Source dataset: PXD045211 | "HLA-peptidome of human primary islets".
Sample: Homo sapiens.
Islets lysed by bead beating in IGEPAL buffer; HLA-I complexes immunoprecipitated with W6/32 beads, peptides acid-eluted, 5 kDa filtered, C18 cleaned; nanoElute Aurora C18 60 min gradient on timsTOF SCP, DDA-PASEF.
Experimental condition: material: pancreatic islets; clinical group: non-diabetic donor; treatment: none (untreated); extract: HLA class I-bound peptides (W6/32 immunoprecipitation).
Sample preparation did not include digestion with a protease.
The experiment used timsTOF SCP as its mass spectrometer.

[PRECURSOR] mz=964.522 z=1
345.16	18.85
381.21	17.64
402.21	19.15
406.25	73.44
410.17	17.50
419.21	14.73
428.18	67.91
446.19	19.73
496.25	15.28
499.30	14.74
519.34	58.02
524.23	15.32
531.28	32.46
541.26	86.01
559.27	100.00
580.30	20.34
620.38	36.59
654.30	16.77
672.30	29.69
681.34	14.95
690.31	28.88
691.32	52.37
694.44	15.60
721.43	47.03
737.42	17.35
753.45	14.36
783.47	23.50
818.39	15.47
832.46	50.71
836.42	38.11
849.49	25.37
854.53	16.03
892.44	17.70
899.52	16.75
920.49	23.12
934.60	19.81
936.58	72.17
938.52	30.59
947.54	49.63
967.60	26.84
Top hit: DQTTLMKK
Confidence: 0.99
Monoisotopic mass: 963.5059 Da
Explained intensity: 51%
Bonds covered: 6 of 7
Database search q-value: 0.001
Source protein: Transformation/transcription domain-associated protein (TRRAP, Q9Y4A5)
Protein positions: 13-20
Taxon: Homo sapiens
Stretches of unproven order: none
What each peak is: 406.25: y3, 519.34: y4, 620.38: y5, 721.43: y6, 849.49: y7, 446.19: b4, 559.27: b5, 690.31: b6, 832.46: y7-NH3, 428.18: b4-H2O, 541.26: b5-H2O, 672.30: b6-H2O, 531.28: a5